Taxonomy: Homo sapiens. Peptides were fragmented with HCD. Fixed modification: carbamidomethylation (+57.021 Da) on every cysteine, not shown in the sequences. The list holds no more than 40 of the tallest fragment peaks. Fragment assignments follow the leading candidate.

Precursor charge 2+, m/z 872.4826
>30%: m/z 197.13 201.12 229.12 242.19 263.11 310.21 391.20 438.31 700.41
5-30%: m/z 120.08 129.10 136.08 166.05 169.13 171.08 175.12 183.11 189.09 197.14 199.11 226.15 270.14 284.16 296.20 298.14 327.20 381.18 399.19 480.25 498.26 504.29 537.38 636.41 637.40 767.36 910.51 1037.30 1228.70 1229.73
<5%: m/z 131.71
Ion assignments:
- y2, 263.11
- y6, 700.41
- a2, 201.12
- internal LK, 242.19
- internal VP, 197.13
- internal PVL, 310.21
- y3, 391.20
- internal PVLK, 438.31
- b2, 229.12
- b5-H2O, 498.26
- b4-H2O, 399.19
- y4, 504.29
- y1, 166.05
- internal VP-CO, 169.13
- y11, 1228.70
- y8-NH3, 910.51
- internal KP, 226.15
- y6-CH4SO, 636.41
- b3-H2O, 298.14
- internal ST-H2O, 171.08
- internal VPV, 296.20
- y2-CH4SO, 199.11
- y3-CH4SO, 327.20
- internal ST, 189.09
Peptide call: DLSTVTSLQVPVLKPM[Oxidation]
Confidence: strong, 90%
Could also be: none found
Modified residues: oxidation on M16
Error: +1.0 ppm
From protein: Serine/threonine-protein phosphatase 2A 55 kDa regulatory subunit B gamma isoform (PPP2R2C, Q9Y2T4)
Protein positions: 141-156
Measured neutral mass: 1742.951 Da
Order not shown by the fragments: D1-L2, S3-V5, T6-V10, P11-V12